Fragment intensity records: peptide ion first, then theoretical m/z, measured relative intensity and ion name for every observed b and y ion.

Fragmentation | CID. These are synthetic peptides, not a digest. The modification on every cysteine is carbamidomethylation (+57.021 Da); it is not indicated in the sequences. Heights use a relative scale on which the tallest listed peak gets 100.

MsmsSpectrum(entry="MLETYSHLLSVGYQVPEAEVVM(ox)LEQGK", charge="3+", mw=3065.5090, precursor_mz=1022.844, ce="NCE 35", ions=[(332.193, 1, "y3"), (361.181, 1, "y6(2+)"), (374.174, 1, "b3"), (431.692, 1, "b7(2+)"), (461.235, 3, "y4"), (475.222, 1, "b4"), (560.289, 1, "y10(2+)"), (574.320, 3, "y5"), (588.292, 1, "b10(2+)"), (624.811, 1, "y11(2+)"), (637.826, 3, "b11(2+)"), (638.285, 1, "b5"), (666.337, 19, "b12(2+)"), (673.337, 7, "y12(2+)"), (721.355, 3, "y6"), (725.317, 2, "b6"), (747.869, 5, "b13(2+)"), (786.901, 3, "y14(2+)"), (811.898, 23, "b14(2+)"), (820.423, 15, "y7"), (861.432, 100, "b15(2+)"), (862.376, 37, "b7"), (896.943, 2, "y16(2+)"), (909.958, 1, "b16(2+)"), (919.492, 2, "y8"), (974.480, 8, "b17(2+)"), (975.460, 6, "b8"), (1009.998, 2, "b18(2+)"), (1046.535, 4, "y19(2+)"), (1048.534, 3, "y9"), (1074.520, 7, "b19(2+)"), (1088.544, 38, "b9"), (1119.571, 1, "y10"), (1124.054, 5, "b20(2+)"), (1171.607, 1, "y21(2+)"), (1173.588, 11, "b21(2+)"), (1175.577, 10, "b10"), (1215.123, 1, "y22(2+)"), (1247.106, 3, "b22(2+)"), (1248.614, 5, "y11"), (1274.645, 37, "b11"), (1296.654, 2, "y23(2+)"), (1303.648, 5, "b23(2+)"), (1331.666, 33, "b12"), (1345.667, 11, "y12"), (1432.198, 2, "b25(2+)"), (1444.735, 1, "y13"), (1460.709, 2, "b26(2+)"), (1494.730, 5, "b13"), (1572.794, 1, "y14"), (1622.788, 5, "b14"), (1721.857, 30, "b15"), (1947.952, 1, "b17"), (1978.979, 1, "y18")])

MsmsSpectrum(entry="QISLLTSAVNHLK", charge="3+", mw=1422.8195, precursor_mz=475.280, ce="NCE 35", ions=[(130.602, 1, "y2(2+)"), (147.113, 4, "y1"), (199.132, 3, "y3(2+)"), (242.150, 6, "b2"), (256.153, 1, "y4(2+)"), (260.197, 7, "y2"), (305.687, 11, "y5(2+)"), (329.182, 1, "b3"), (341.206, 13, "y6(2+)"), (384.722, 47, "y7(2+)"), (397.256, 14, "y3"), (435.246, 100, "y8(2+)"), (442.266, 1, "b4"), (491.788, 97, "y9(2+)"), (511.299, 25, "y4"), (548.330, 28, "y10(2+)"), (555.350, 1, "b5"), (582.822, 8, "b11(2+)"), (591.846, 97, "y11(2+)"), (610.367, 43, "y5"), (639.364, 12, "b12(2+)"), (648.388, 4, "y12(2+)"), (656.398, 2, "b6"), (681.404, 18, "y6"), (743.430, 1, "b7"), (768.436, 24, "y7"), (814.467, 1, "b8"), (869.484, 7, "y8"), (913.535, 1, "b9"), (982.568, 1, "y9"), (1027.578, 1, "b10")])

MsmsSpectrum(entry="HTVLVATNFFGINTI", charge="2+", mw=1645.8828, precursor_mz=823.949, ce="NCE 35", ions=[(233.150, 1, "y2"), (239.114, 1, "b2"), (338.182, 2, "b3"), (347.193, 8, "y3"), (418.735, 1, "b8(2+)"), (451.266, 6, "b4"), (460.277, 1, "y4"), (492.269, 1, "b9(2+)"), (517.298, 6, "y5"), (550.335, 18, "b5"), (594.314, 3, "b11(2+)"), (621.372, 12, "b6"), (650.856, 9, "b12(2+)"), (664.366, 15, "y6"), (707.878, 5, "b13(2+)"), (722.420, 9, "b7"), (758.401, 100, "b14(2+)"), (811.435, 6, "y7"), (836.462, 5, "b8"), (925.478, 7, "y8"), (983.531, 20, "b9"), (1026.526, 9, "y9"), (1097.563, 17, "y10"), (1130.599, 28, "b10"), (1187.621, 8, "b11"), (1196.631, 5, "y11"), (1300.705, 59, "b12"), (1309.715, 2, "y12"), (1408.783, 1, "y13"), (1414.748, 7, "b13"), (1509.831, 1, "y14"), (1515.795, 1, "b14")])

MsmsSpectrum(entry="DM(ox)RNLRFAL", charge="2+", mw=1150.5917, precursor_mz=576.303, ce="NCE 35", ions=[(203.139, 1, "y2"), (263.070, 1, "b2"), (267.110, 1, "b4(2+)"), (310.200, 1, "y5(2+)"), (350.207, 1, "y3"), (367.221, 1, "y6(2+)"), (401.703, 1, "b6(2+)"), (419.171, 1, "b3"), (445.272, 4, "y7(2+)"), (475.237, 1, "b7(2+)"), (506.309, 1, "y4"), (510.756, 7, "b8(2+)"), (518.790, 100, "y8(2+)"), (533.214, 1, "b4"), (619.393, 1, "y5"), (646.298, 1, "b5"), (733.436, 1, "y6"), (802.399, 1, "b6"), (889.537, 1, "y7"), (949.467, 1, "b7"), (1020.504, 1, "b8")])